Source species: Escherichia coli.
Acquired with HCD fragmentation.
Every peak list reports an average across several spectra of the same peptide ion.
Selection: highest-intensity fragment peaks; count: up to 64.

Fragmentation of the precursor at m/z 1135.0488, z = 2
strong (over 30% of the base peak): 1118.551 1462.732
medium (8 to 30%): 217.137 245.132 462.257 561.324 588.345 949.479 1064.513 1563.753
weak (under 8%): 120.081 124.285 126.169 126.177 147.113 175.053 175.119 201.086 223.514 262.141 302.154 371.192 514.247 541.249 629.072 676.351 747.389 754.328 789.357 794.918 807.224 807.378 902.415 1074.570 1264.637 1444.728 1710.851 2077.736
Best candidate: MLGEAGFTPTSIDTTADVSLDK
P(correct): 99%
Mods: none
Matched intensity: 48%
Bonds covered: 13 of 21
From protein: Peroxiredoxin OsmC (osmC, P0C0L2)
Protein positions: 67-88
Protein's organism: Escherichia coli
Residues the ladder does not order: M1-L2, E4-G6, F7-T8, P9-T10, S11-I12, S19-L20
Ion assignments:
147.113	y1
262.141	y2
462.257	y4
561.324	y5
676.351	y6
747.389	y7
949.479	y9
1064.513	y10
1264.637	y12
1462.732	y14
1710.851	y16
245.132	b2
302.154	b3
807.378	b8
1444.728	y14-H2O
541.249	b6-H2O
789.357	b8-H2O
217.137	a2
201.086	internal EA
371.192	internal LGEA
514.247	internal PTSID
120.081	immonium F